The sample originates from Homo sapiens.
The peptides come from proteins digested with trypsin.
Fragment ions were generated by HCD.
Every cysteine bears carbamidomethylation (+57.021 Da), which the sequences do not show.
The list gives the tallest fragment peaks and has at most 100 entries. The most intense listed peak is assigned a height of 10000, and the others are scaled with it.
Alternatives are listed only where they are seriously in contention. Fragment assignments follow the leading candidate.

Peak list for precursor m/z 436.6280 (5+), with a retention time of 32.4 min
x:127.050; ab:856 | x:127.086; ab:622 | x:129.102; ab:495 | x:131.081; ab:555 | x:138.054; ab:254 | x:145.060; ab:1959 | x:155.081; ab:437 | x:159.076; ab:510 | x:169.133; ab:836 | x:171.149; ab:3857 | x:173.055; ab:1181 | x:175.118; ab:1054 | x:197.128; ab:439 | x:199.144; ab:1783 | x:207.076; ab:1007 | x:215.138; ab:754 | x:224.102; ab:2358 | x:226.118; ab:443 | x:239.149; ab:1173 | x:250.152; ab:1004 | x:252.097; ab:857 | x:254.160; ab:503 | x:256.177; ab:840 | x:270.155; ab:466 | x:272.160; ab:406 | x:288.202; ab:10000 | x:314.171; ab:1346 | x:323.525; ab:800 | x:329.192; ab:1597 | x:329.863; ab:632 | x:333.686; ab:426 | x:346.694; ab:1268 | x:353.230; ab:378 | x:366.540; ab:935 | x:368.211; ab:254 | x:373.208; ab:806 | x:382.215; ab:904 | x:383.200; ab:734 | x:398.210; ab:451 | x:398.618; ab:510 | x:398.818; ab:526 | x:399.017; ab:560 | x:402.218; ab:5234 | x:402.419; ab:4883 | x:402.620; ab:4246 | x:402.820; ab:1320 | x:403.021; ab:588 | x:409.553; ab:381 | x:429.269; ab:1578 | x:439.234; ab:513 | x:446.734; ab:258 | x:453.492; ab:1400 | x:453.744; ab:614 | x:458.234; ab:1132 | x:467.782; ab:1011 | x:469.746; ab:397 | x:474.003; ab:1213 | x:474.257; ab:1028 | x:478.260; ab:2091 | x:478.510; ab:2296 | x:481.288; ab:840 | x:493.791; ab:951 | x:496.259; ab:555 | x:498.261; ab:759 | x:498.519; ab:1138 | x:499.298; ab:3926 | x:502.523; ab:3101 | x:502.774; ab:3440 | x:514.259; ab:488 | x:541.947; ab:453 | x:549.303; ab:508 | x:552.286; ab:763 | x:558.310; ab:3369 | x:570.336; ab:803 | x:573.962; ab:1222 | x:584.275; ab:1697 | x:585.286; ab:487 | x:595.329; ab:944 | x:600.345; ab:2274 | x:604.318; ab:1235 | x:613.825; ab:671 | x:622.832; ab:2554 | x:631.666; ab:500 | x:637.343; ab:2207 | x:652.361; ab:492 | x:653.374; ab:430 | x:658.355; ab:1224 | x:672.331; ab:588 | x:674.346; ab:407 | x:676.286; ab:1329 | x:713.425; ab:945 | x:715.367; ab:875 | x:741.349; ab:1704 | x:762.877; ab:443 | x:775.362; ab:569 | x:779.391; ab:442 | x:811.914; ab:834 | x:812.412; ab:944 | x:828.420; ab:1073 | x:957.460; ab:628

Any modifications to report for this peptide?
Negative.

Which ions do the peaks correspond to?
m/z 175.118: y1
m/z 288.202: y2
m/z 429.269: y7 2+
m/z 493.791: y8 2+
m/z 558.310: y9 2+
m/z 622.832: y10 2+
m/z 658.355: y11 2+
m/z 439.234: y11 3+
m/z 715.367: y12 2+
m/z 552.286: y14 3+
m/z 604.318: y15 3+
m/z 637.343: y16 3+
m/z 402.218: y17 5+
m/z 173.055: b2
m/z 549.303: y9-H2O 2+
m/z 613.825: y10-H2O 2+
m/z 252.097: b3-H2O
m/z 145.060: a2
m/z 353.230: int. PVR
m/z 481.288: int. VRPQ
m/z 496.259: int. RPQN
m/z 402.419: y17 5+ isotope
m/z 402.620: y17 5+ 2nd isotope
m/z 402.820: y17 5+ 3rd isotope

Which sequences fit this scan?
DGPVRPQNAEEEKRGLDLR
Est. probability: 0.99